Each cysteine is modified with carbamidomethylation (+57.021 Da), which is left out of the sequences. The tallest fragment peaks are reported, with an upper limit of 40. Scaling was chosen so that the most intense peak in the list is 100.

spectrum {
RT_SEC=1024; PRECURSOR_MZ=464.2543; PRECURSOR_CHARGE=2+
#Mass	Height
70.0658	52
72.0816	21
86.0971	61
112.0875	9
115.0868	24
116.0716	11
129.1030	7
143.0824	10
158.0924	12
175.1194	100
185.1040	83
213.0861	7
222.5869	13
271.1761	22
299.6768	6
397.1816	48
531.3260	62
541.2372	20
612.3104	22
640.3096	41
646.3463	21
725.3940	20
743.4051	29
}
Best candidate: (fo)-RPDGSVIR
Reliability: strong, 90%
Modified residues: formylation on the N-terminus | Precursor error: +0.7 ppm | Bonds covered: 6 of 7 | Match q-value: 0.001 | Precursor neutral mass: 926.494 Da
Assigned peaks:
| m/z | ion |
|---|---|
| 175.1194 | y1 |
| 531.3260 | y5 |
| 646.3463 | y6 |
| 743.4051 | y7 |
| 185.1040 | b1 |
| 397.1816 | b3 |
| 541.2372 | b5 |
| 640.3096 | b6 |
| 158.0924 | y1-NH3 |
| 271.1761 | y2-NH3 |
| 725.3940 | y7-H2O |
| 612.3104 | a6 |
| 213.0861 | internal PD |
| 70.0658 | imm P |
| 72.0816 | imm V |
| 86.0971 | imm L/I |
| 112.0875 | imm R-NH3 |

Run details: Digestion protease: trypsin. Fragmented using HCD.